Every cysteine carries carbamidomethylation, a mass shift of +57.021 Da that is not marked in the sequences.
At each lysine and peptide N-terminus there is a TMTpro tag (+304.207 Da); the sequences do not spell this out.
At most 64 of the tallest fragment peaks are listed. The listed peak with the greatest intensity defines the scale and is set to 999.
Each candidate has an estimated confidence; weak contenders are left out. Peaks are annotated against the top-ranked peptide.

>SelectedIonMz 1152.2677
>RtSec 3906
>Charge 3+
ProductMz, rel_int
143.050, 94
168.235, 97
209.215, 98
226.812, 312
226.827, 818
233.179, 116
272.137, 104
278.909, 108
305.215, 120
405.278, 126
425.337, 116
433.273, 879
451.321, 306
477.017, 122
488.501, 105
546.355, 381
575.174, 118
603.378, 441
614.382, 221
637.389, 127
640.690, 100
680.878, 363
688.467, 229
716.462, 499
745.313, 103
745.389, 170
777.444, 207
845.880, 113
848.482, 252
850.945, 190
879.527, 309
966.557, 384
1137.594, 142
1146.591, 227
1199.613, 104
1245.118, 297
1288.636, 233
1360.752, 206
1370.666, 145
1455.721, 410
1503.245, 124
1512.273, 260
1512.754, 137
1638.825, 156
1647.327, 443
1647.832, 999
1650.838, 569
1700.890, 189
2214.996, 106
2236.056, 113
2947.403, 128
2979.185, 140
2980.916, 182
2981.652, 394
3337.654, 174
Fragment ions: y(1) +K = 451.321 | y(2) +Y = 614.382 | y(3) +Y = 777.444 | y(4) +A = 848.482 | y(8) = 1360.752 | y(8)^2 = 680.878 | y(11) +PQD = 1700.890 | y(11)^2 = 850.945 | y(18)^2 = 1245.118 | y(19)^2 +S = 1288.636 | b(1) +Q = 433.273 | b(2) +I = 546.355 | b(3) +G = 603.378 | b(4) +I = 716.462 | b(5) +Y = 879.527 | b(6) +S = 966.557 | y(23)-NH3^2 = 1503.245 | a(1) = 405.278 | a(4) = 688.467 | precursor-NH3^3 = 1146.591 | internal DR = 272.137 | cleaved tag = 305.215
Peptide candidates:
1. QIGIYSPNGQQYTPQDREQVAYYK - near certain, 99%
Molecular formula: C143[13C]14H238N36[15N]4O47; Theoretical neutral mass: 3453.7814 Da; Mass error: -0.0 ppm; Explained intensity: 46%; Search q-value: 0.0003; Observed mass: 3453.781 Da; Order not shown by the fragments: P7-T13, P14-D16, R17-V20

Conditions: Protein digestion was performed with trypsin. The measurements were made on Orbitrap Fusion Lumos.